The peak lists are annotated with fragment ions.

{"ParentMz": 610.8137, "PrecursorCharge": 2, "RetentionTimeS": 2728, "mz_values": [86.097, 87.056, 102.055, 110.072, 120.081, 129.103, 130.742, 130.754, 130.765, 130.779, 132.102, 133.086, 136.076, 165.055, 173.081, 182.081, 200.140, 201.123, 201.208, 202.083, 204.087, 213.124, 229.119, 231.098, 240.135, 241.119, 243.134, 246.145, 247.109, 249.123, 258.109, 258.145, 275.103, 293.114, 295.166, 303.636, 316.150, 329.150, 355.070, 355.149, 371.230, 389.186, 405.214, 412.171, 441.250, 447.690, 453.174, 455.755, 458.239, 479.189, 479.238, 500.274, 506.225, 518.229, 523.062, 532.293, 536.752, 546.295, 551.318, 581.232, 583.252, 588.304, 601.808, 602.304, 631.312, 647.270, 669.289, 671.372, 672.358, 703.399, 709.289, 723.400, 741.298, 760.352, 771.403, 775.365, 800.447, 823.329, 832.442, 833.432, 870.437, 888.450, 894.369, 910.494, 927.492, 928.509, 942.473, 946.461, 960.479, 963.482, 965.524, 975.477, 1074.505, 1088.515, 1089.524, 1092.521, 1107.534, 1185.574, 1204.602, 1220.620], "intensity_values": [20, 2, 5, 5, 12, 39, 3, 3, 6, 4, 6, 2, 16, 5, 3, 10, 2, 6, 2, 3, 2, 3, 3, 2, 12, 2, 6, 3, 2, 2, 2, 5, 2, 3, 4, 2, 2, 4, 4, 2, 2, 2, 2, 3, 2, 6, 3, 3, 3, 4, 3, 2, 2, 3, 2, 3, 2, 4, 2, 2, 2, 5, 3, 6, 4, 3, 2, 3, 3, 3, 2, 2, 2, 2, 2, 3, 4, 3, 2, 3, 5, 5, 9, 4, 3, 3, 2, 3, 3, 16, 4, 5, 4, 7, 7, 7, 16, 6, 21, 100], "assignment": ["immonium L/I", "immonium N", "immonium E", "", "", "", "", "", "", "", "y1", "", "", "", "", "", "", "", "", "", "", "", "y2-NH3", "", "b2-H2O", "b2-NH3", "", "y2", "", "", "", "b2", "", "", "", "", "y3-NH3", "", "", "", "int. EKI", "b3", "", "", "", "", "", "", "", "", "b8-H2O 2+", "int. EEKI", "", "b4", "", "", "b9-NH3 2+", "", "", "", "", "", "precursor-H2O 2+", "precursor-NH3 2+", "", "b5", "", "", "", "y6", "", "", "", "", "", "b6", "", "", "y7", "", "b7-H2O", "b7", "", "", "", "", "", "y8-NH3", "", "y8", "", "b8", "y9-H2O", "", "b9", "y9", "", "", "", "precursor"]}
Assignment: KEMEEKISNL 0.99
Mods: none | Theoretical neutral mass: 1219.6118 Da | Intensity explained: 43% | Bonds covered: 9 of 9 | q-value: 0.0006 | From protein: Ankycorbin (RAI14, Q9P0K7) | Protein's organism: Homo sapiens | Order not shown by the fragments: none

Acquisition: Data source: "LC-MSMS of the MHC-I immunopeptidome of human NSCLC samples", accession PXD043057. Species sampled: Homo sapiens. Recorded for this sample: material: lung tumor tissue; clinical group: non-small cell lung carcinoma; extract: MHC class I immunoprecipitation (W6/32), eluted peptides. No enzymatic digestion preceded the measurement of these peptides. These spectra were measured on orbitrap.